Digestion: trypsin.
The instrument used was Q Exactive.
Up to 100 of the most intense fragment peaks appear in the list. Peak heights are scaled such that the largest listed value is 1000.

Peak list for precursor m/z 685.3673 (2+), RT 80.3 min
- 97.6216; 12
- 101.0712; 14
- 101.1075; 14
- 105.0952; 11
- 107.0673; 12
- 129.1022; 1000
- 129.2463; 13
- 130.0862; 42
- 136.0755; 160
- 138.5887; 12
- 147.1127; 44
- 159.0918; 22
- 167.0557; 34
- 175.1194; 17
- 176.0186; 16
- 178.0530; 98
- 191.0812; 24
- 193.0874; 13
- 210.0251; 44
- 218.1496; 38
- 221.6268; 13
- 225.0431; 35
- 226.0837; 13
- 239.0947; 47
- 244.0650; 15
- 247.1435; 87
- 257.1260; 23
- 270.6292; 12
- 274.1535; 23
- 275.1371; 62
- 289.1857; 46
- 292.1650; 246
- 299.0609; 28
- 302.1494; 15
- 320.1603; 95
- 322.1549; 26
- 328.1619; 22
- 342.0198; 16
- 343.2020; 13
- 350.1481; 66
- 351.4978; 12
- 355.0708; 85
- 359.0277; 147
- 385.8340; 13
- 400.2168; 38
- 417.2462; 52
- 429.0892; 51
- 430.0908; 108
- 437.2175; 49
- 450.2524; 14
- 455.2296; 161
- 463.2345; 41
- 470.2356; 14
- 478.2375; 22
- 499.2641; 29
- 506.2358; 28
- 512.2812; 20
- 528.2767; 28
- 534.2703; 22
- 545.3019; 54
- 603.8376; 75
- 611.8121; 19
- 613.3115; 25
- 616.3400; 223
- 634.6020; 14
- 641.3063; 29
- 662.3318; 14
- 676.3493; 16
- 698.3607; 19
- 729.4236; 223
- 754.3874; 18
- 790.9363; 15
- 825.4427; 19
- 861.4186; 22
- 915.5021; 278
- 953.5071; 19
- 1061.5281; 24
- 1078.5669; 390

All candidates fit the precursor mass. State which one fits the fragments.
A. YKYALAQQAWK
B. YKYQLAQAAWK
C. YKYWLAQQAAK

Answer: C
Match counts for b and y ions: 6 for A, 6 for B and 14 for C.

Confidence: 99%
What each peak is:
147.1127 y1+
218.1496 y2+
289.1857 y3+
417.2462 y4+
545.3019 y5+
616.3400 y6+
729.4236 y7+
915.5021 y8+
1078.5669 y9+
603.8376 y10++
292.1650 b2+
455.2296 b3+
641.3063 b4+
754.3874 b5+
129.1022 y1-H2O+
130.0862 y1-NH3+
400.2168 y4-NH3+
528.2767 y5-NH3+
274.1535 b2-H2O+
275.1371 b2-NH3+
437.2175 b3-H2O+
613.3115 a4+
257.1260 int QQ
322.1549 int YW-CO
328.1619 int AQQ
350.1481 int YW
463.2345 int YWL
499.2641 int WLAQ
534.2703 int YWLA
101.0712 immonium Q
101.1075 immonium K
136.0755 immonium Y
159.0918 immonium W